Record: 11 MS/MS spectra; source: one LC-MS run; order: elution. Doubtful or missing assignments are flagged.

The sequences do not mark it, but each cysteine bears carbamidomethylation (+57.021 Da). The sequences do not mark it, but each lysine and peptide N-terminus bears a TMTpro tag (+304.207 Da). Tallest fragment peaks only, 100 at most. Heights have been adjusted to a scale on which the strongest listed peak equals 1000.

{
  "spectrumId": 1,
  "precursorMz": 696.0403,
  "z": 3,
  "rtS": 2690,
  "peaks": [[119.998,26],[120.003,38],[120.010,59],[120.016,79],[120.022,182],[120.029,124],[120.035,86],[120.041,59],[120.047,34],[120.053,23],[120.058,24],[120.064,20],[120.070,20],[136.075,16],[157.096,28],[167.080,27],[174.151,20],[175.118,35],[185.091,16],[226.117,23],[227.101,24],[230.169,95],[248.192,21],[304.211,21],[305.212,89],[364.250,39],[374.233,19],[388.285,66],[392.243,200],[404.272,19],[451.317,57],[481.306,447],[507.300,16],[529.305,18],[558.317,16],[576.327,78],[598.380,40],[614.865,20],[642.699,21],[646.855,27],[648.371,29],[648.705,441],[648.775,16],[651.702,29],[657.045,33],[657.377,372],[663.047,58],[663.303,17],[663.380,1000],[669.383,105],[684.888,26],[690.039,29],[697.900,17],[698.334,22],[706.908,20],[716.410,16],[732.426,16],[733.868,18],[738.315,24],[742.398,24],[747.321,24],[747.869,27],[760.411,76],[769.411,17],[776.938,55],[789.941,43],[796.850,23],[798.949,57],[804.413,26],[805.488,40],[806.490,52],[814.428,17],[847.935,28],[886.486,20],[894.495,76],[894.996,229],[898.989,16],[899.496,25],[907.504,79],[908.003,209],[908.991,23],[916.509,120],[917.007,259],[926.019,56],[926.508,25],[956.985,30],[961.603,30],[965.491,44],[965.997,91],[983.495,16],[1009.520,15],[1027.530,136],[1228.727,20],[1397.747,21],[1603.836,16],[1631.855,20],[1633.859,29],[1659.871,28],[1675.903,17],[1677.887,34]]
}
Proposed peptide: SPSPSPTS(+79.97)PGSLRK - probable, 85%; or SPSPSPT(+79.97)SPGSLRK - unlikely, 10%
The doubt is over which residue is modified.
Fragment matches under the best match: 304.211 -> y2 2+, 305.212 -> tag ion, 364.250 -> a1, 392.243 -> b1, 404.272 -> y4 2+, 451.317 -> y1, 481.306 -> y6 2+, 558.317 -> b3-H2O, 576.327 -> b3, 614.865 -> y9-H3PO4 2+, 663.380 -> prec-H3PO4 3+, 690.039 -> prec-H2O 3+, 706.908 -> y11-H3PO4 2+, 742.398 -> b5-H2O, 760.411 -> b5, 769.411 -> b13-H3PO4 2+, 798.949 -> y13-H3PO4 2+, 847.935 -> y13 2+, 961.603 -> y6, 1027.530 -> b8-H3PO4, 1228.727 -> y9-H3PO4

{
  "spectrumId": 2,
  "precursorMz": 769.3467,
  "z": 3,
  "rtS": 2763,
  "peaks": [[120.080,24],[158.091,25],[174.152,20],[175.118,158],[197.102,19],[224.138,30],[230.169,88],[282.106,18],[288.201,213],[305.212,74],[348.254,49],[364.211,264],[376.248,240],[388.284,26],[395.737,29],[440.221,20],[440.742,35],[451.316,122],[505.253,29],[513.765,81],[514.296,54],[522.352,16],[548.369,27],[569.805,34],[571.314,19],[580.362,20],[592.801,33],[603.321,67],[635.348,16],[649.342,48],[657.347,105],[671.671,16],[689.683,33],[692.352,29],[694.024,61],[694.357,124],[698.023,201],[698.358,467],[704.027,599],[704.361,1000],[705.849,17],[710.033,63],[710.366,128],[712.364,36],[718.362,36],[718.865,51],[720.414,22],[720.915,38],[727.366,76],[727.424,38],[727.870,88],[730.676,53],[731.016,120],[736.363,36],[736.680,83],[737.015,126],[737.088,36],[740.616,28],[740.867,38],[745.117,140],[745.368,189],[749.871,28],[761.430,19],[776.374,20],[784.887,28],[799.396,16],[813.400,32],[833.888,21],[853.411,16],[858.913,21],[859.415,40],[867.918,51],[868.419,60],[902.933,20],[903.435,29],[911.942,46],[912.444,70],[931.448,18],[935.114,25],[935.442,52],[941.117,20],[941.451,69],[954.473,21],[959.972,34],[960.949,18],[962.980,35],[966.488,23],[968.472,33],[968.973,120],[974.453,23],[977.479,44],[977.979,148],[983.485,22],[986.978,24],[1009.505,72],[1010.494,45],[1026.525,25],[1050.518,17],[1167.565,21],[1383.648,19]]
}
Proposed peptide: APS(+79.97)DSS(+79.97)LGTPSDGRPELR - possible, 60%; or APS(+79.97)DS(+79.97)SLGTPSDGRPELR - possible, 40%
The doubt is over which residue is modified.
From protein: Cdc42-interacting protein 4 (TRIP10, Q15642)
Fragment matches under the best match: 158.091 -> y1-NH3, 175.118 -> y1, 288.201 -> y2, 305.212 -> tag ion, 348.254 -> a1, 364.211 -> y6 2+, 376.248 -> b1, 440.221 -> internal-GRPE, 505.253 -> y9-NH3 2+, 513.765 -> y9 2+, 514.296 -> y4, 592.801 -> y11 2+, 649.342 -> y12 2+, 657.347 -> b4-H3PO4, 727.366 -> y14-H3PO4 2+, 727.870 -> y14-H3PO4 2+ 13C, 736.680 -> prec-H3PO4 3+, 737.015 -> prec-H3PO4 3+ 13C, 784.887 -> y15-H3PO4 2+, 912.444 -> y8-NH3, 1009.505 -> y9-NH3, 1026.525 -> y9, 1167.565 -> y11-NH3

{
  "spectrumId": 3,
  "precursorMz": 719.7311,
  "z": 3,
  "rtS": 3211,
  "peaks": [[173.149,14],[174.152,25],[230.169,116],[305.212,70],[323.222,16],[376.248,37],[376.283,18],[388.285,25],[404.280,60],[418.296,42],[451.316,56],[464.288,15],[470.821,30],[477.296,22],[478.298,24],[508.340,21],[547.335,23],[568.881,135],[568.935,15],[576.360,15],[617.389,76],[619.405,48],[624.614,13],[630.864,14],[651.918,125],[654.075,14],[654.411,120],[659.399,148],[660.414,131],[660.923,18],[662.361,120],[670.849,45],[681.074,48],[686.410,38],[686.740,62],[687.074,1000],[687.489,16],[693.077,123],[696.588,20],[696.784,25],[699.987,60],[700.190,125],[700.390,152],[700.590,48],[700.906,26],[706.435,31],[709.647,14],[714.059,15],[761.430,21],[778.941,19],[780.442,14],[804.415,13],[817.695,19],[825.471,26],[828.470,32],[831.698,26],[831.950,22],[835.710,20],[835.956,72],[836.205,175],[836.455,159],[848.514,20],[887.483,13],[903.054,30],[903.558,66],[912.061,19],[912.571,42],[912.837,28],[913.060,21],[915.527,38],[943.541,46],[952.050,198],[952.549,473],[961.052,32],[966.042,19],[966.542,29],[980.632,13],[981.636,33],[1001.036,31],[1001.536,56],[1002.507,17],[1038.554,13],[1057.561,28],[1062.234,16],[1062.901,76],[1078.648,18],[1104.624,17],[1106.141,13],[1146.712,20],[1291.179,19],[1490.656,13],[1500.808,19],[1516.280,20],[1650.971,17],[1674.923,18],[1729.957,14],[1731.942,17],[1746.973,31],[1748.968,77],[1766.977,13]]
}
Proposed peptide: VVGGS(+79.97)LRGAQAASPAK - confident, 99%
From protein: Tyrosine-protein phosphatase non-receptor type 1 (PTPN1, P18031)
Fragment matches: 305.212 -> tag ion, 376.283 -> a1, 404.280 -> b1, 451.316 -> y1, 478.298 -> b7-H3PO4 2+, 617.389 -> b4, 619.405 -> y3, 630.864 -> y10 2+, 686.410 -> b5-H3PO4, 687.074 -> prec-H3PO4 3+, 706.435 -> y4, 714.059 -> prec-NH3 3+, 778.941 -> y14-H3PO4 2+, 828.470 -> y15-H3PO4 2+, 848.514 -> y6, 1104.624 -> y9

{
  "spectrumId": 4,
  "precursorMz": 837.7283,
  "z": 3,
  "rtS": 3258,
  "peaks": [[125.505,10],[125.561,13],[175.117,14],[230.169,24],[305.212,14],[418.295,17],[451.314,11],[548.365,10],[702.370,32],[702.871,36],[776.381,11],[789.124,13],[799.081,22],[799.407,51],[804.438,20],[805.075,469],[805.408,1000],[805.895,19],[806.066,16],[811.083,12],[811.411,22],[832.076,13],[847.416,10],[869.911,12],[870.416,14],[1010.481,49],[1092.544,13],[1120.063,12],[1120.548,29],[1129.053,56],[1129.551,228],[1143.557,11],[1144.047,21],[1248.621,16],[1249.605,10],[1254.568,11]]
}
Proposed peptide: LQEESLRQDYASTSAS(+79.97)VSR - unlikely, 20%; or LQEESLRQDYASTS(+79.97)ASVSR - unlikely, 20%; or LQEESLRQDYASTSASVS(+79.97)R - unlikely, 20%; or LQEESLRQDYAS(+79.97)TSASVSR - unlikely, 15%
The doubt is over which residue is modified.
Fragment matches under the best match: 175.117 -> y1, 305.212 -> tag ion, 418.295 -> b1, 702.370 -> b9 2+, 702.871 -> b9 2+ 13C, 776.381 -> y8-H3PO4, 804.438 -> b4, 805.075 -> prec-H3PO4 3+, 805.408 -> y15-H3PO4 2+, 832.076 -> prec-NH3 3+, 847.416 -> y9-H3PO4, 869.911 -> y16-H3PO4 2+, 870.416 -> y16-H3PO4 2+ 13C, 1010.481 -> y10-H3PO4, 1120.063 -> b18-H3PO4 2+

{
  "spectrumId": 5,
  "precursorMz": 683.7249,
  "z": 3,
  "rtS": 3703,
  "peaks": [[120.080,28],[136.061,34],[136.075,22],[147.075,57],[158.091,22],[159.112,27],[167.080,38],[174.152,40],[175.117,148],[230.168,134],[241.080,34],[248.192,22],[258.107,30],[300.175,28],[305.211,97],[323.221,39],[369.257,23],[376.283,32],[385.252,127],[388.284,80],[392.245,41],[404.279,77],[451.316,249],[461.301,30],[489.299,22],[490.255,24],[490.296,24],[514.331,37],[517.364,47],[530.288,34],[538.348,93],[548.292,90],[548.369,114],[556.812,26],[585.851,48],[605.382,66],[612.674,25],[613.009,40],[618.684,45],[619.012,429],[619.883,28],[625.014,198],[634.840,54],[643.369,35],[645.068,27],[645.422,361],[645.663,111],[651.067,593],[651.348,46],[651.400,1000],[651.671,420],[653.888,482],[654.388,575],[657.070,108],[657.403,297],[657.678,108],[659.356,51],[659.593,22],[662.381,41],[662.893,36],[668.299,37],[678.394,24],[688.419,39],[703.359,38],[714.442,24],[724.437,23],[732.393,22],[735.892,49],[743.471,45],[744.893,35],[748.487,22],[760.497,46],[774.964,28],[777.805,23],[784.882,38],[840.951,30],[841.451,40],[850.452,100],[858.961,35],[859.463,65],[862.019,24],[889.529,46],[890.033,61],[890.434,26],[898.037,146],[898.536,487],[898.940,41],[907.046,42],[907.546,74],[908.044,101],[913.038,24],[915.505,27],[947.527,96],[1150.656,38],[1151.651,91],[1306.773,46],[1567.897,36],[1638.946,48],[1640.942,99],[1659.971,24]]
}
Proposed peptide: VISRPPPSVS(+79.97)PPK - probable, 85%; or VISRPPPS(+79.97)VSPPK - unlikely, 15%
The doubt is over which residue is modified.
Fragment matches under the best match: 305.211 -> tag ion, 376.283 -> a1, 404.279 -> b1, 451.316 -> y1, 517.364 -> b2, 548.292 -> y7 2+, 548.369 -> y2, 645.422 -> y3, 651.067 -> prec-H3PO4 3+, 651.400 -> prec-H3PO4 3+ 13C, 653.888 -> b10-H3PO4 2+, 654.388 -> b10-H3PO4 2+ 13C, 714.442 -> y4-H3PO4, 743.471 -> b4-NH3, 760.497 -> b4, 1306.773 -> b10-H3PO4

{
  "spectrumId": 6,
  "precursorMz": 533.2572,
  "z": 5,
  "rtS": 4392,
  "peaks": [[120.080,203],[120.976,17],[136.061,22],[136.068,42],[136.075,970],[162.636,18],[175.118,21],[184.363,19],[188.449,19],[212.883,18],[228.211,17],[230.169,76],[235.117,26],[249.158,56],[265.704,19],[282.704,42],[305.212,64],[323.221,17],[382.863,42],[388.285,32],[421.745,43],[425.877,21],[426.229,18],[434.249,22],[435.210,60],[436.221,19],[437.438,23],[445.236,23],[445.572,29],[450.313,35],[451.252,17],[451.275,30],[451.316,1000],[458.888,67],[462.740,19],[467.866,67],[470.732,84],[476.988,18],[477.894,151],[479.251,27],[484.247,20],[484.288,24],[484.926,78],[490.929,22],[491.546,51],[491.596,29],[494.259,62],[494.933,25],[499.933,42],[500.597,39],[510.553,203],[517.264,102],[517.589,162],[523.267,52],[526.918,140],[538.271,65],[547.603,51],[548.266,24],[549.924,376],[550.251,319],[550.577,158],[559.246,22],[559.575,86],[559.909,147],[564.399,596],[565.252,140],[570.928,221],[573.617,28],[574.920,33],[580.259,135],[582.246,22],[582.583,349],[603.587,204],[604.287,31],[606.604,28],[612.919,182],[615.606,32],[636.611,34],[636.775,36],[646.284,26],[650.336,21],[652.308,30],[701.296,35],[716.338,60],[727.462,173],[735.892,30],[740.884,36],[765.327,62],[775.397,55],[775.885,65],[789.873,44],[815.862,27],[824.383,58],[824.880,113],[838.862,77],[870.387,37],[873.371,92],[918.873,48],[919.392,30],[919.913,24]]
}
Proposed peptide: S(+79.97)RSRS(+79.97)PHEAGFCVYLK - possible, 55%; or SRS(+79.97)RS(+79.97)PHEAGFCVYLK - possible, 40%
The doubt is over which residue is modified.
Fragment matches under the best match: 120.080 -> imm. F, 136.075 -> imm. Y, 235.117 -> internal-PH, 282.704 -> y2 2+, 305.212 -> tag ion, 436.221 -> b4 2+, 451.316 -> y1, 467.866 -> b8 3+, 470.732 -> b5-H3PO4 2+, 491.546 -> b9 3+, 510.553 -> b10 3+, 559.246 -> b6-H2O 2+, 559.575 -> b11 3+, 559.909 -> b11 3+ 13C, 564.399 -> y2, 612.919 -> b12 3+, 636.775 -> b7 2+, 652.308 -> b8-H3PO4 2+, 701.296 -> b8 2+, 716.338 -> b10-H3PO4 2+, 727.462 -> y3, 765.327 -> b10 2+, 789.873 -> b11-H3PO4 2+, 838.862 -> b11 2+, 918.873 -> b12 2+

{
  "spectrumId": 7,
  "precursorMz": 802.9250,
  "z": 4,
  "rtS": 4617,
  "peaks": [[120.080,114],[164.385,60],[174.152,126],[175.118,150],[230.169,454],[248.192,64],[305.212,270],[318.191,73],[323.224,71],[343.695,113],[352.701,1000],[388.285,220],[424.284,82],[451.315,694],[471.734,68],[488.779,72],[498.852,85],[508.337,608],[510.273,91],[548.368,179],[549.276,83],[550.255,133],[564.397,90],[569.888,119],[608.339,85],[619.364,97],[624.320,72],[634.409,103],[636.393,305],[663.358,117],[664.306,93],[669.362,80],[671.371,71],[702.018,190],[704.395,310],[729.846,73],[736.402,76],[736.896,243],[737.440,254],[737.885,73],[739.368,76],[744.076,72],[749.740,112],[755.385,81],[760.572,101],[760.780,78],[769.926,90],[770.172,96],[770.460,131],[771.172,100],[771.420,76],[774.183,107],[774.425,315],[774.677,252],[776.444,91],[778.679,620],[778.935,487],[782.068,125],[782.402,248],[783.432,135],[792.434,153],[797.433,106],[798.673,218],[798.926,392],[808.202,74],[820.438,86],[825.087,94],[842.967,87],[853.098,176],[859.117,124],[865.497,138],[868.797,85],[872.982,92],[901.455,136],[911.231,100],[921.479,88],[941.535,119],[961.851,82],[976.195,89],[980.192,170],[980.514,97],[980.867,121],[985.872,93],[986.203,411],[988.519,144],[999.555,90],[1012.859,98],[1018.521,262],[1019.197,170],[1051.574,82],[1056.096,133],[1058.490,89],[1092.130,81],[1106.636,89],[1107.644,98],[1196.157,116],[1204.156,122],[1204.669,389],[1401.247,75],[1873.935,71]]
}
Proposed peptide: RSSS(+79.97)PAELDLKDDLQQTQGK - confident, 98%
From protein: Ral GTPase-activating protein subunit alpha-2 (RALGAPA2, Q2PPJ7)
Fragment matches: 305.212 -> tag ion, 318.191 -> b3 2+, 352.701 -> b4-H3PO4 2+, 451.315 -> y1, 508.337 -> y2, 550.255 -> b7 2+, 619.364 -> y3-NH3, 636.393 -> y3, 663.358 -> internal-KDD, 664.306 -> b9 2+, 704.395 -> b4-H3PO4, 737.440 -> y4, 776.444 -> internal-DLKD, 782.068 -> b15 3+, 782.402 -> b15 3+ 13C, 798.673 -> prec-NH3 4+, 798.926 -> prec-NH3 4+ 13C, 865.497 -> y5, 941.535 -> y11 2+, 1106.636 -> y7, 1107.644 -> y7 13C, 1204.156 -> y16 2+

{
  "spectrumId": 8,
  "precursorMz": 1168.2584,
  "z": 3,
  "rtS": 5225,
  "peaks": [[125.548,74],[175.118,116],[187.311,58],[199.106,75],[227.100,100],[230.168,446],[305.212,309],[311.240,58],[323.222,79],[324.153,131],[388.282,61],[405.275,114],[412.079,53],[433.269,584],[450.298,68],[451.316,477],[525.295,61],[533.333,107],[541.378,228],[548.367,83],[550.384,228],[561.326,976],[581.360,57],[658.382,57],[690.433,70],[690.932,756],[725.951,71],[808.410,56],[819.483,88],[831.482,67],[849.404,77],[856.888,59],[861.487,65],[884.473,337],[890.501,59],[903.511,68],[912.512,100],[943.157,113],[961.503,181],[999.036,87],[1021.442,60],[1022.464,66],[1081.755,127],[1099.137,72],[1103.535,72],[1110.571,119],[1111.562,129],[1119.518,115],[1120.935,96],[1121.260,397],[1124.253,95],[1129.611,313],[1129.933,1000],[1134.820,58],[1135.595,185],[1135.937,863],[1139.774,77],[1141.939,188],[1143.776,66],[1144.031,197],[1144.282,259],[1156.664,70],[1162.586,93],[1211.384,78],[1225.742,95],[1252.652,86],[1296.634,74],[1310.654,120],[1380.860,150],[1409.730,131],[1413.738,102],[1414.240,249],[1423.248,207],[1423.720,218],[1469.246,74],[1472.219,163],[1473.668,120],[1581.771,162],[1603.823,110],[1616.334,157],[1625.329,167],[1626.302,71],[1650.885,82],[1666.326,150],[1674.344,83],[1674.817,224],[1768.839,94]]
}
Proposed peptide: QQPPEPEWIGDGESTS(+79.97)PSDKVVK - likely, 70%; or QQPPEPEWIGDGES(+79.97)TSPSDKVVK - unlikely, 20%; or QQPPEPEWIGDGEST(+79.97)SPSDKVVK - unlikely, 10%
The doubt is over which residue is modified.
From protein: ATP-binding cassette sub-family F member 1 (ABCF1, Q8NE71)
Fragment matches under the best match: 305.212 -> tag ion, 324.153 -> internal-PPE, 405.275 -> a1, 433.269 -> b1, 451.316 -> y1, 533.333 -> a2, 541.378 -> y4 2+, 550.384 -> y2, 561.326 -> b2, 658.382 -> b3, 690.932 -> y7 2+, 819.483 -> y10-H3PO4 2+, 831.482 -> internal-PSDKV, 884.473 -> b5, 912.512 -> y12-H3PO4 2+, 961.503 -> y12 2+, 1081.755 -> y4, 1110.571 -> b7, 1135.595 -> prec-H3PO4 3+, 1162.586 -> prec-NH3 3+, 1296.634 -> b8, 1380.860 -> y7, 1409.730 -> b9, 1581.771 -> b11

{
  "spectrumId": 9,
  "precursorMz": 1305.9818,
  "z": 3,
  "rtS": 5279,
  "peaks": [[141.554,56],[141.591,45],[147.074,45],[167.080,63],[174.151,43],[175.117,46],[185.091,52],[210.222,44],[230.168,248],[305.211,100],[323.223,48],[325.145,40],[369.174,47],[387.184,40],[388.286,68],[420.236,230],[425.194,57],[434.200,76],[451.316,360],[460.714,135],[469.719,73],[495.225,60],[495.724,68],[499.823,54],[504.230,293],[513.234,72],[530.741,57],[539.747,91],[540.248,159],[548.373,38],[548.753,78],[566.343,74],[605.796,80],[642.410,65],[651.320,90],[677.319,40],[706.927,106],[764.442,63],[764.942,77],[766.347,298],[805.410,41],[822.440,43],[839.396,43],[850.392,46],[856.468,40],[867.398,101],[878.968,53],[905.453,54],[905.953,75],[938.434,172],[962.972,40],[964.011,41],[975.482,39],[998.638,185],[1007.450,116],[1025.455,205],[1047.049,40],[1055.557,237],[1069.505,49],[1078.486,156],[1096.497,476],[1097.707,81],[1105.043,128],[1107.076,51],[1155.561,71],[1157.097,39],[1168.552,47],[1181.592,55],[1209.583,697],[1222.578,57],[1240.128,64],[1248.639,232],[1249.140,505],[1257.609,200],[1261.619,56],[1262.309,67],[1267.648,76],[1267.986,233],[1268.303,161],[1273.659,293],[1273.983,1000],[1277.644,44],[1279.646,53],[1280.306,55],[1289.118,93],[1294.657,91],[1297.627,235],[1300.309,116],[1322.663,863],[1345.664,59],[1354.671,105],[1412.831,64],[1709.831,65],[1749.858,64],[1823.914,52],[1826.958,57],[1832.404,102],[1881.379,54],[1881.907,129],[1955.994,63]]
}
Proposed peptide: DSGSDTASAIIPSTTPSVDS(+79.97)DDESVVKDK - confident, 98%
From protein: Rab11 family-interacting protein 1 (RAB11FIP1, Q6WKZ4)
Fragment matches: 167.080 -> internal-PS-H2O, 185.091 -> internal-PS, 305.211 -> tag ion, 387.184 -> internal-PSTT, 420.236 -> b1, 451.316 -> y1, 499.823 -> y3 2+, 566.343 -> y2, 642.410 -> y6 2+, 651.320 -> b4, 706.927 -> y7 2+, 764.442 -> y8 2+, 764.942 -> y8 2+ 13C, 766.347 -> b5, 839.396 -> a6, 856.468 -> y10-H3PO4 2+, 867.398 -> b6, 905.453 -> y10 2+, 905.953 -> y10 2+ 13C, 938.434 -> b7, 962.972 -> y11 2+, 998.638 -> y3, 1007.450 -> b8-H2O, 1025.455 -> b8, 1055.557 -> y14-H3PO4 2+, 1078.486 -> b9-H2O, 1096.497 -> b9, 1097.707 -> y4, 1181.592 -> a10, 1209.583 -> b10, 1248.639 -> y18-H3PO4 2+, 1249.140 -> y18-H3PO4 2+ 13C, 1289.118 -> y18-NH3 2+, 1297.627 -> y18 2+, 1300.309 -> prec-NH3 3+, 1322.663 -> b11, 1345.664 -> y19-NH3 2+, 1826.958 -> y11-H3PO4

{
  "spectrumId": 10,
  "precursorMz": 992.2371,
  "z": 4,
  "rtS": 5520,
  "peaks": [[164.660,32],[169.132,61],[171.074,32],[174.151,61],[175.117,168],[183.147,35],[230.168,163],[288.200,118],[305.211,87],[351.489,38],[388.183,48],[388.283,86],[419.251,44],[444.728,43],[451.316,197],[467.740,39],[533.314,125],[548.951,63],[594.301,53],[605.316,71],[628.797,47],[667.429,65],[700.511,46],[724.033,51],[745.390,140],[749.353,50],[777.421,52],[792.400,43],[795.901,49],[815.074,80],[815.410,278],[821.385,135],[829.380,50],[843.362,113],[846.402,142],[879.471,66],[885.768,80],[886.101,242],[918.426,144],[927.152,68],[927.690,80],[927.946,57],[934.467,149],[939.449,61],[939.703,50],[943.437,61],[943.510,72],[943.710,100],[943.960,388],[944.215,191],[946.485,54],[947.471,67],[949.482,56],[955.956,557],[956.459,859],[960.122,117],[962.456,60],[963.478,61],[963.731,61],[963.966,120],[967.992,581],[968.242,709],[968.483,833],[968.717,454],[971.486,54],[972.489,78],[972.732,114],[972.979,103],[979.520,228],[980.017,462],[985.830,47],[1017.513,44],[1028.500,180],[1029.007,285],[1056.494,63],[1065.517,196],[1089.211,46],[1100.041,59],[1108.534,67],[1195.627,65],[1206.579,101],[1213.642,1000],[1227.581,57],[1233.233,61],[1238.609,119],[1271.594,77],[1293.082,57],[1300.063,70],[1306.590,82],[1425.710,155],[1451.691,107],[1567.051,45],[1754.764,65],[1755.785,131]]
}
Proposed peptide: NADSELMPPPPERGDPPRLS(+79.97)PDPVAGSAVSQELR - probable, 90%
From protein: Telomerase Cajal body protein 1 (WRAP53, Q9BUR4)
Fragment matches: 175.117 -> y1, 288.200 -> y2, 305.211 -> tag ion, 419.251 -> b1, 605.316 -> b3, 821.385 -> b5, 918.426 -> b22 3+, 934.467 -> b6, 946.485 -> y9, 955.956 -> b15 2+, 956.459 -> b15 2+ 13C, 979.520 -> y19-H3PO4 2+, 980.017 -> y19-H3PO4 2+ 13C, 1017.513 -> y10, 1028.500 -> y19 2+, 1029.007 -> y19 2+ 13C, 1065.517 -> b7, 1195.627 -> y12-H2O, 1213.642 -> y12, 1425.710 -> y14

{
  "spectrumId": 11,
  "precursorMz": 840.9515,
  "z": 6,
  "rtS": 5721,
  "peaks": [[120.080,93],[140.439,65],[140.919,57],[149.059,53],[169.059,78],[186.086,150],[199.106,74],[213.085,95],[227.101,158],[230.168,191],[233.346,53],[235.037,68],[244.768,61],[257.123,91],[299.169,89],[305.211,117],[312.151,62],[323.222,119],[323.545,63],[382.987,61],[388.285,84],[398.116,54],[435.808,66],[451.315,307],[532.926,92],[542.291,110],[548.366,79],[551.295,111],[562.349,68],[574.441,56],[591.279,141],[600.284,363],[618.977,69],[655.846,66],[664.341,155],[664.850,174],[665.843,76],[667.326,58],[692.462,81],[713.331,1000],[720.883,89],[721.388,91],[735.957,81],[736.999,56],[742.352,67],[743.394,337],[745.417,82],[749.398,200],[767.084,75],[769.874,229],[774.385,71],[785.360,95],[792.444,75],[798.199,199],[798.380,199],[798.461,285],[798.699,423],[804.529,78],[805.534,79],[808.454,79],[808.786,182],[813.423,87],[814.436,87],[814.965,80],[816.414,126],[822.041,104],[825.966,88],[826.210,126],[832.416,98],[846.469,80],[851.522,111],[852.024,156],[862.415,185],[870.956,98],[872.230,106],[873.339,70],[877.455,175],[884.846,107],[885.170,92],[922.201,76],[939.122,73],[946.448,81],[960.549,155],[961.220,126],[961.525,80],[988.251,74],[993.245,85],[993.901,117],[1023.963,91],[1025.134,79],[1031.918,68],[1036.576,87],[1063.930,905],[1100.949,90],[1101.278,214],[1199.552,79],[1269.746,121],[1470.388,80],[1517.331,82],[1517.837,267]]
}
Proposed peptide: RQSST(+79.97)PSAPELGQQPDVNISEWKDKPTHEILQK - unlikely, 35%; or RQSS(+79.97)TPSAPELGQQPDVNISEWKDKPTHEILQK - unlikely, 25%; or RQSSTPS(+79.97)APELGQQPDVNISEWKDKPTHEILQK - unlikely, 25%; or RQS(+79.97)STPSAPELGQQPDVNISEWKDKPTHEILQK - unlikely, 5%
The doubt is over which residue is modified.
From protein: Phosphorylase b kinase regulatory subunit beta (PHKB, Q93100)
Fragment matches under the best match: 299.169 -> internal-LGQ, 305.211 -> tag ion, 312.151 -> internal-PDV, 451.315 -> y1, 551.295 -> b8-H3PO4 2+, 562.349 -> y2-NH3, 591.279 -> b8-H2O 2+, 600.284 -> b8 2+, 664.341 -> b10-H3PO4 2+, 692.462 -> y3, 713.331 -> b10 2+, 720.883 -> b11-H3PO4 2+, 721.388 -> b11-H3PO4 2+ 13C, 745.417 -> b4-H2O, 749.398 -> b12-H3PO4 2+, 769.874 -> b11 2+, 798.380 -> b12 2+, 805.534 -> y4, 813.423 -> b13-H3PO4 2+, 846.469 -> b5-H3PO4, 851.522 -> y9 2+, 852.024 -> y9 2+ 13C, 862.415 -> b13 2+, 877.455 -> b14-H3PO4 2+, 922.201 -> y15 3+, 993.245 -> y17 3+, 1023.963 -> b16-NH3 2+, 1063.930 -> y19 3+, 1199.552 -> b8, 1269.746 -> y8

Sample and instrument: Species in the dataset: Homo sapiens and Bos taurus. Sample details: strain: Expi293; material: cell line tryptic peptides; treatment: pooled quench conditions; extract: phosphopeptide enriched (Zr IMAC); pooled channels: Tris, hydroxylamine, methylamine quench. Enzyme used for proteolysis: trypsin. Instrument = Orbitrap Ascend; fragmentation = HCD.